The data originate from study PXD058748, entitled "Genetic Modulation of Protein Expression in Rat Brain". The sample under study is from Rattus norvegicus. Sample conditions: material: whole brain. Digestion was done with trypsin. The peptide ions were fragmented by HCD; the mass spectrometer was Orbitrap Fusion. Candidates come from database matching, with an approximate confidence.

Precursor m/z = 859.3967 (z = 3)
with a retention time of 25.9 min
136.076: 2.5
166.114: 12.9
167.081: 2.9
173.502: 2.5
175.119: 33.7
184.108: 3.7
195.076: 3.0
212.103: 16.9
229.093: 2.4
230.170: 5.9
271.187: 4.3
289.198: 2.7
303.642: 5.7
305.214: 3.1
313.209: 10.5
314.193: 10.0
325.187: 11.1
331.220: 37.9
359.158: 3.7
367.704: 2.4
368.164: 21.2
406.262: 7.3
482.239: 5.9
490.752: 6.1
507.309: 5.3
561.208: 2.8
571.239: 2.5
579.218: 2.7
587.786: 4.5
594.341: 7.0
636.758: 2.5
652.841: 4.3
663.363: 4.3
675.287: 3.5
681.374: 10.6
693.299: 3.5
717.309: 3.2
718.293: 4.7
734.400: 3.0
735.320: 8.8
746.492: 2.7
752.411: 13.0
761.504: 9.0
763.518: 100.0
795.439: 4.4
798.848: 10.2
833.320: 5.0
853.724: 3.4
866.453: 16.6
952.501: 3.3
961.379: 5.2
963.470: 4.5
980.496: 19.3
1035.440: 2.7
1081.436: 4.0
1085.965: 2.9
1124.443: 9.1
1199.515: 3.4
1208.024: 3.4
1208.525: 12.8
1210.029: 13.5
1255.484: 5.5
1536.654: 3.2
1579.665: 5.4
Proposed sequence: (+304.21)-TTSSANNPNLMYQDEC(+57.02)DRR
Confidence in the match: 0.99
Elemental formula: C97[13C]7H167N31[15N]2O39S2 | Monoisotopic mass: 2575.1716 Da | Precursor error: -1.3 ppm | Cleavages seen: 14 of 18 | Protein match: RNA helicase (Ddx17, A6HSS3) | Protein's organism: Rattus norvegicus | Observed mass: 2575.168 Da | Order not fixed by the main ion series: P8-N9, Y12-D14, C16-D17
Fragment ions: 136.076 -> immonium Y | 166.114 -> y2++ | 175.119 -> y1 | 184.108 -> int NP-CO | 212.103 -> int NP | 229.093 -> int NN | 303.642 -> y4++ | 305.214 -> tag ion | 313.209 -> y2-H2O | 314.193 -> y2-NH3 | 325.187 -> int PNL | 331.220 -> y2 | 359.158 -> y5-H2O++ | 368.164 -> y5++ | 406.262 -> b1 | 507.309 -> b2 | 561.208 -> int EC(+57.02)DR | 571.239 -> y8++ | 594.341 -> b3 | 636.758 -> y9++ | 663.363 -> b4-H2O | 681.374 -> b4 | 693.299 -> y10++ | 717.309 -> y5-H2O | 718.293 -> y5-NH3 | 734.400 -> b5-H2O | 735.320 -> y5 | 752.411 -> b5 | 798.848 -> y12++ | 833.320 -> y6-NH3 | 853.724 -> precursor-NH3+++ | 866.453 -> b6 | 952.501 -> a7 | 961.379 -> y7-NH3 | 963.470 -> b7-NH3 | 980.496 -> b7 | 1035.440 -> y17++ | 1085.965 -> y18++ | 1124.443 -> y8-NH3 | 1255.484 -> y9-NH3 | 1579.665 -> y12-NH3